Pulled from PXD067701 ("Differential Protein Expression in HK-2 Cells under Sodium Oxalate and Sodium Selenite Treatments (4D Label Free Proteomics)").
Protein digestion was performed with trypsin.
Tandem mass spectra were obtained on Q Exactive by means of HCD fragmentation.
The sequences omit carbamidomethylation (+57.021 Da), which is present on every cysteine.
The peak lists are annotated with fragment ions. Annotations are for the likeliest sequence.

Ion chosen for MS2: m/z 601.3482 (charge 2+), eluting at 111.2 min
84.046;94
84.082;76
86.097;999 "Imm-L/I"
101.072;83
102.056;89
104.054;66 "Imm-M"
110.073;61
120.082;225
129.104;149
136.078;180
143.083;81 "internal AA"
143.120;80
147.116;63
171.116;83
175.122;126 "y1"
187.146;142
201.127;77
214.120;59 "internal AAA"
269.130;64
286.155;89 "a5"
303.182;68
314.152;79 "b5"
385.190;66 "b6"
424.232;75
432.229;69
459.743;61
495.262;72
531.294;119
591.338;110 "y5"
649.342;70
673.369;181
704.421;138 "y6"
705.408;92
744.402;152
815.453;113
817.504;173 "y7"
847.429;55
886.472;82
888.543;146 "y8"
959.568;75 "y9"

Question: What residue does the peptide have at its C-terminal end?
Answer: R = arginine.

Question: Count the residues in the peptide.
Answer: 13 residues in total.

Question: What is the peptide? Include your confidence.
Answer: GGGAAALLATMLR
Est. probability: 99%

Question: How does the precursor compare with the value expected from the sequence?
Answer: Referenced to the computed m/z of 601.3397, the error is +14.1 ppm.

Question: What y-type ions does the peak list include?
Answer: y1, y5, y6, y7, y8 and y9.

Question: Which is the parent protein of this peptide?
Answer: Diacylglycerol lipase-beta (DAGLB, Q8NCG7), residues 445 to 457.

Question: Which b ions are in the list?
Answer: b5 and b6.